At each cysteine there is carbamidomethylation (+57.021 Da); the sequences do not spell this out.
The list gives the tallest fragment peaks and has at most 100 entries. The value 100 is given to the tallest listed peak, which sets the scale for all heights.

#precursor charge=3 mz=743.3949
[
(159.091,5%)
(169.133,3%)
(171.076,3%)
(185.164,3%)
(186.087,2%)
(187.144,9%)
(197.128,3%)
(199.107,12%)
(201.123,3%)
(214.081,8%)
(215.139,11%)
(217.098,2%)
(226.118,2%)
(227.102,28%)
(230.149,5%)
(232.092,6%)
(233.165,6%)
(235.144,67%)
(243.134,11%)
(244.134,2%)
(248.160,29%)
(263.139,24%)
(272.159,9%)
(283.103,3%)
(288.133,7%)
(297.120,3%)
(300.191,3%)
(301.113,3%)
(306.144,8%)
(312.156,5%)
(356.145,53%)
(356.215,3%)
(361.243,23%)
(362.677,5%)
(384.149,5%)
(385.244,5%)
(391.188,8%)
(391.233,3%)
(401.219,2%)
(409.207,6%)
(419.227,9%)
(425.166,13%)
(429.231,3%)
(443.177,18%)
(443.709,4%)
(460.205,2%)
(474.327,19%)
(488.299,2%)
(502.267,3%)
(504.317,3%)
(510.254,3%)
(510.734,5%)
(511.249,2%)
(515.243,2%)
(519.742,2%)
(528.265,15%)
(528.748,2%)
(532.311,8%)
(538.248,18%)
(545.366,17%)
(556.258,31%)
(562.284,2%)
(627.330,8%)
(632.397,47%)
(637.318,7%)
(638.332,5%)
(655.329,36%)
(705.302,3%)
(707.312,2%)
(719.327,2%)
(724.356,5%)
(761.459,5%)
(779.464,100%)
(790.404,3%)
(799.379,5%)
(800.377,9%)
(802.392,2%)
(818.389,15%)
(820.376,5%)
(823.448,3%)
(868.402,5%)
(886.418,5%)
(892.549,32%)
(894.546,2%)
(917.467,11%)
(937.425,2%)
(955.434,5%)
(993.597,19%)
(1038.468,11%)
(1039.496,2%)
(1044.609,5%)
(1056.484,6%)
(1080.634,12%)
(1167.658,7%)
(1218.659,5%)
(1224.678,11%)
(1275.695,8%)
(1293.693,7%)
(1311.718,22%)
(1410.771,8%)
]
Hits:
1. VYPEESLVSGSSTLFSALLTK (0.99)
Calculated monoisotopic mass: 2227.1624 Da
Precursor error: +0.2 ppm
Intensity explained: 74%
Cleavages seen: 15 of 20
Source protein: X-ray repair cross-complementing protein 6 (Xrcc6, P23475)
Location: 366-386
Taxon: Mus musculus
Precursor neutral mass: 2227.163 Da
Residues the ladder does not order: V1-Y2, P3-S6, T20-K21
Identified fragments:
779.464	y7
235.144	a2
356.145	int(PEE)
632.397	y6
655.329	int(PEESLV)
892.549	y8
556.258	int(PEESL)
248.160	y2
227.102	int(PE)
263.139	b2
361.243	y3
1311.718	y13
993.597	y9
474.327	y4
443.177	int(PEES)
545.366	y5
818.389	b7
199.107	int(PE-CO)
1080.634	y10
1224.678	y12
215.139	int(TL)
917.467	b8
800.377	b7-H2O
187.144	int(TL-CO)
419.227	int(LFSA)
272.159	int(SAL)
306.144	int(FSA)
214.081	int(SGS-H2O)
532.311	y10-NH3^2
1410.771	y14
1167.658	y11
288.133	int(FSA-H2O)
1293.693	y13-H2O
232.092	int(SGS)
761.459	y7-H2O
230.149	y2-H2O
385.244	int(SALL)
429.231	int(ESLV)
705.302	b6
201.123	int(SL)
197.128	int(TL-H2O)
300.191	int(SLV)
488.299	y9-H2O^2

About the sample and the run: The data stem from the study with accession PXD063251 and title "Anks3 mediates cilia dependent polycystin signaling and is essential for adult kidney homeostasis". The sample originates from Mus musculus. Conditions of this sample: strain: Pkd1 flox/flox; Pax8rtTA; TetOCre; material: primary kidney cell culture; extract: anti-Anks3 immunoprecipitate, 75 kDa gel band. Proteolytic enzyme: trypsin. The mass spectrometer was Q Exactive Plus.